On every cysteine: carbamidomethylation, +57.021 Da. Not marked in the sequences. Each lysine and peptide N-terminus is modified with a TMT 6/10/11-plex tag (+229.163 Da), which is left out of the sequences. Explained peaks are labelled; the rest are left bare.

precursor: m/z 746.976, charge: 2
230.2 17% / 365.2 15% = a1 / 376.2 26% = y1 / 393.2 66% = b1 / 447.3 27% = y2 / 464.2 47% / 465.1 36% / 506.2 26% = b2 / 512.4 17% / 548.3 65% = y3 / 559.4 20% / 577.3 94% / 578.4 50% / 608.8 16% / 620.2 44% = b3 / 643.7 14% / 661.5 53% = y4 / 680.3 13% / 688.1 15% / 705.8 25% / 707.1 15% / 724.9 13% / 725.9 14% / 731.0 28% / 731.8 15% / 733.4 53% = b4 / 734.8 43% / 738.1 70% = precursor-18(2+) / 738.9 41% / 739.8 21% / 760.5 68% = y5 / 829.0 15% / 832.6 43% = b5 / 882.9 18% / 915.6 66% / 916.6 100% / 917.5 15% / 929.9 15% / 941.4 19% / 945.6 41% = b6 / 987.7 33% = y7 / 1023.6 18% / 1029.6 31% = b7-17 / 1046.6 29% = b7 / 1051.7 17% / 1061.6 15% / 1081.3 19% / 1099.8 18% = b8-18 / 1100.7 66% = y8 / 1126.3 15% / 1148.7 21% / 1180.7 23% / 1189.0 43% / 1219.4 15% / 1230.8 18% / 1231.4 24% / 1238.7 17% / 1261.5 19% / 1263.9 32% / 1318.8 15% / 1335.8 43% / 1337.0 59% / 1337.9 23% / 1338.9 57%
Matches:
#1 YLNIVLTAK (near certain)
Mods: only the fixed ones
Theoretical neutral mass: 1491.9430 Da
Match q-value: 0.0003
Protein match: Conserved oligomeric Golgi complex subunit 1 (COG1, Q8WTW3)
Location: 815-823
Order not shown by the fragments: none

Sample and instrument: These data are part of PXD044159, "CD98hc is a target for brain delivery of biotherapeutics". The biological material was derived from Homo sapiens. Peptides were generated by digestion with trypsin. Measured on Orbitrap Fusion (CID). Fragment masses are of low resolution, good to about 0.5 m/z.